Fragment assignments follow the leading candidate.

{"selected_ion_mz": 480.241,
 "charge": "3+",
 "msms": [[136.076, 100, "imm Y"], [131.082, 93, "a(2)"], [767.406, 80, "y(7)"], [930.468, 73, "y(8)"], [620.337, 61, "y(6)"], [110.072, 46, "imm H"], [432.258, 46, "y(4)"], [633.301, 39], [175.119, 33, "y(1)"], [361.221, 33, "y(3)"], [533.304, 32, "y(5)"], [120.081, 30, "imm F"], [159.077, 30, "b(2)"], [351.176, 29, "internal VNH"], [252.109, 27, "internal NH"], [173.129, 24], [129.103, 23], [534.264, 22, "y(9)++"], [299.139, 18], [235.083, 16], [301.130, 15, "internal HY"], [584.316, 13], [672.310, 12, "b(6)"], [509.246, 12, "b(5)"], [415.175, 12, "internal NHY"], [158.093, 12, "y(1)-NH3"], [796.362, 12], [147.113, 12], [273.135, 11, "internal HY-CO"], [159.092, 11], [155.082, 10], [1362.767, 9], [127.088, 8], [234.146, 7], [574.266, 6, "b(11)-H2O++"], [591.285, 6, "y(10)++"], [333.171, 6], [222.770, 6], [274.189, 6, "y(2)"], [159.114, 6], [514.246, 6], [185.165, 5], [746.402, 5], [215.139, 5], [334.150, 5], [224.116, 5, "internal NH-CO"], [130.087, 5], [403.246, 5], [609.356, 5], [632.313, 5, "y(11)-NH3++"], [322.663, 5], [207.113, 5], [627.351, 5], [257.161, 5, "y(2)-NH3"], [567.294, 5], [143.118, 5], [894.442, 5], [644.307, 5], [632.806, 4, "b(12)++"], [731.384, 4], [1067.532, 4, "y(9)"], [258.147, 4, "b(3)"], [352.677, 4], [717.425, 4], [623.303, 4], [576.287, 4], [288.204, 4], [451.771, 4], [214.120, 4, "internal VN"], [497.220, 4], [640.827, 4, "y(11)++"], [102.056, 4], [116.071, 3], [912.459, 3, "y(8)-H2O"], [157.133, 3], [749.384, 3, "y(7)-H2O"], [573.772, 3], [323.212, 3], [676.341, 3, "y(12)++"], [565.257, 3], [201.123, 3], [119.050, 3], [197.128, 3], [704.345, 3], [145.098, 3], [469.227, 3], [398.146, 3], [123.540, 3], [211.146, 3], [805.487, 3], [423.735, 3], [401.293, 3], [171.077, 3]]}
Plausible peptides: {"SAVNHYFSTASVR": "99%"}
PTMs: none; Chemical formula: C63H95N19O20; Monoisotopic mass: 1437.7001 Da; Matched intensity: 69%; Backbone bonds with an ion: 12 of 12; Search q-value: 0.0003; Source protein: Cytochrome P450 (SMACR_05258, A0A8S8ZUG8); Position in protein: 144-156; Protein's organism: Sordaria macrospora; Observed mass: 1437.701 Da; Residues the ladder does not order: none

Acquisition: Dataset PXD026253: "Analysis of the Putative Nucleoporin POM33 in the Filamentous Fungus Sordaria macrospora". The sample analysed here came from Sordaria macrospora. Sample details: material: mycelium; medium: biomalt maize medium (BMM), liquid; time: 3 days growth; extract: anti-TagRFP-T pulldown, in-gel tryptic digest. Protein digestion was performed with trypsin. Mass spectrometer: Q Exactive HF. Peaks come from MaxQuant's processed lists, in which most multiply charged fragments are given as 1+.